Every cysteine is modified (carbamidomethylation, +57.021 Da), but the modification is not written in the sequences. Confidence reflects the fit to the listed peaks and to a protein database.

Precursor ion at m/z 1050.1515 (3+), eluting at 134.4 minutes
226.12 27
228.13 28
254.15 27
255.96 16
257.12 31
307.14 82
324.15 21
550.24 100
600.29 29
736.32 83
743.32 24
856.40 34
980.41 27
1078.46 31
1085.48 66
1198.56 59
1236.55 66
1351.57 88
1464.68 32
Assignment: DPTEQTAIDNLMVQQLDGTVNEWGWCK
Posterior probability: 90%
PTMs: only the fixed ones
Molecular formula: C135H206N36O47S2
Precursor mass error: +1.6 ppm
Backbone bonds with an ion: 9 of 26
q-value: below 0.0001
Interpreted peaks: 550.24 -> y4, 1351.57 -> y11, 736.32 -> y5, 307.14 -> y2, 1085.48 -> b10, 1236.55 -> y10, 1198.56 -> b11, 856.40 -> b8, 257.12 -> QQ internal, 228.13 -> NL internal, 743.32 -> b7

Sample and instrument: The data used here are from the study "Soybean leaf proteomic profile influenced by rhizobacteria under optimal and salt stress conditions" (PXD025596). Sampled organism(s): Glycine max. Recorded for this sample: material: leaf; setting: growth chamber, vermiculite; time: 28 days after planting. Proteolytic enzyme: trypsin. Tandem mass spectra were obtained on Q Exactive HF.